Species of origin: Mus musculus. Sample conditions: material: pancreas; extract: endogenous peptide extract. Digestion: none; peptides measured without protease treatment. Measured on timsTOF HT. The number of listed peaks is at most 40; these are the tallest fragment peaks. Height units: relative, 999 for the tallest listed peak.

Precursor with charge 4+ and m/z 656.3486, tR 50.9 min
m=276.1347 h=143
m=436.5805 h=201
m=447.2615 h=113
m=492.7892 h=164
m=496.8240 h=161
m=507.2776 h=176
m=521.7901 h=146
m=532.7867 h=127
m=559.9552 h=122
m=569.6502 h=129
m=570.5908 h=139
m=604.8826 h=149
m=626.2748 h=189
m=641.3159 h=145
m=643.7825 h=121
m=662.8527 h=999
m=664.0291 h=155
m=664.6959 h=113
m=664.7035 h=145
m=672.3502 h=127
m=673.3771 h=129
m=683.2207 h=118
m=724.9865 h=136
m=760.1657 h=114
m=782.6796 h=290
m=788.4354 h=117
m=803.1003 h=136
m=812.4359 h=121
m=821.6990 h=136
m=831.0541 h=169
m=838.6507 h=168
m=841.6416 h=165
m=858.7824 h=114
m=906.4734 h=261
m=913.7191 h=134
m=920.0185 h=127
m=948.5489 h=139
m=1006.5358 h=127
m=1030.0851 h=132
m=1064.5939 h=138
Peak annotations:
- 662.85: y11++
- 672.35: b5
- 507.28: b8++ +ILD
Rank 1: TDWRLILDWVPYINGKFKKDD
Confidence in the match: possible, 60%
Competing matches: something else [possible, 40%]
Measured neutral mass: 2621.365 Da